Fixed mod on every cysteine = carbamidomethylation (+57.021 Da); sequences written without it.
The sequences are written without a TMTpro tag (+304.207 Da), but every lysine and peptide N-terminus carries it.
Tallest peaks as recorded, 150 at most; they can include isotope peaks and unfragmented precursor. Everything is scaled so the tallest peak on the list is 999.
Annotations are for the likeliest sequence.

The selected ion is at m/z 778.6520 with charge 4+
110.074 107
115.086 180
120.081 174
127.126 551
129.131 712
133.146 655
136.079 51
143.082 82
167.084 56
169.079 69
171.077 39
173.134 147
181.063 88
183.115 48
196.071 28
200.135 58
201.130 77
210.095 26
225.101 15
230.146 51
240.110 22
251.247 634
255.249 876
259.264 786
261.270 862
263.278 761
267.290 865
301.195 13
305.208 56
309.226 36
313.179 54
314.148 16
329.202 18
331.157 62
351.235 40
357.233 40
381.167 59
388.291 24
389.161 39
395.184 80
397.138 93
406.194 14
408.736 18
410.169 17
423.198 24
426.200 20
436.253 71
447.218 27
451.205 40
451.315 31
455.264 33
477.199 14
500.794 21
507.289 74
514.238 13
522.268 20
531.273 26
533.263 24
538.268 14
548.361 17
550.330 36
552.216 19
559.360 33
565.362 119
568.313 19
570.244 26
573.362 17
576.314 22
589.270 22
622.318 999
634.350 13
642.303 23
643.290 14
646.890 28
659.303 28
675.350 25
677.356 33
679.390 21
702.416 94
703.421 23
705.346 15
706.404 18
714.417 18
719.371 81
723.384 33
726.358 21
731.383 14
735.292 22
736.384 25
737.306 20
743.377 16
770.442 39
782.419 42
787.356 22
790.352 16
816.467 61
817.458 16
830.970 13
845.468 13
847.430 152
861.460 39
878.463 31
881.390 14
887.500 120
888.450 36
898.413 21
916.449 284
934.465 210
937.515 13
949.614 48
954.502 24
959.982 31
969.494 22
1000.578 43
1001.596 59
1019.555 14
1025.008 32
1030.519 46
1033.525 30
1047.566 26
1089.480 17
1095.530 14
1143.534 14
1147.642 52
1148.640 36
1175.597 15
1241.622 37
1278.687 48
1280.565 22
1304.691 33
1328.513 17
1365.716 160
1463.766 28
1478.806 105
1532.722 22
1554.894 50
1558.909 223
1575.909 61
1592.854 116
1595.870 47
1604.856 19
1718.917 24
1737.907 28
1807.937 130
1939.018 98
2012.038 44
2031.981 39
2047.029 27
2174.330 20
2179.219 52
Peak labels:
y1 +K	451.315
y2 +N	565.362
y3 +H	702.416
y4 +N	816.467
y4^2	408.736
y5 +A	887.500
y6 +L	1000.578
y6^2	500.794
y7 +F	1147.642
y8 +M	1278.687
y9 +S	1365.716
y10 +L	1478.806
y11 +N	1592.854
y13 +SQ	1807.937
b1 +M	436.253
b2 +A	507.289
b3 +D	622.318
b4 +P	719.371
b5 +Q	847.430
b6 +S	934.465
b8 +IQ	1175.597
y10-NH3^2	731.383
y14-H2O^2	959.982
y15-H2O	2047.029
b6-H2O	916.449
b7-NH3	1030.519
immonium H	110.074
immonium F	120.081
reporter	127.126
reporter	129.131
reporter	133.146
y3 M+1	703.421
y7 M+1	1148.640
Peptide matches:
1) MADPQSIQESQNLSMFLANHNK: 99%
Formula: C121[13C]14H217N33[15N]4O42S2
Monoisotopic mass: 3110.5774 Da
Mass error: +0.5 ppm
Intensity explained: 38%

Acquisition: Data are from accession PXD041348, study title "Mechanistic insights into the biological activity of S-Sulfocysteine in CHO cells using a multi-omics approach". The specimen is from Cricetulus griseus. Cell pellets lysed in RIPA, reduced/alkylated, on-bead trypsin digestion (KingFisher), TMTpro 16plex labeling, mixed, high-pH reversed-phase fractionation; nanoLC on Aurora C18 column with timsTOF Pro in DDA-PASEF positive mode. The sample: run type: fraction series; strain: CHO-K1 GS; material: cells; extract: tryptic peptides, high pH reversed-phase fraction; fraction: fraction 3. Protein digestion was performed with trypsin. Tandem mass spectra were obtained on timsTOF Pro.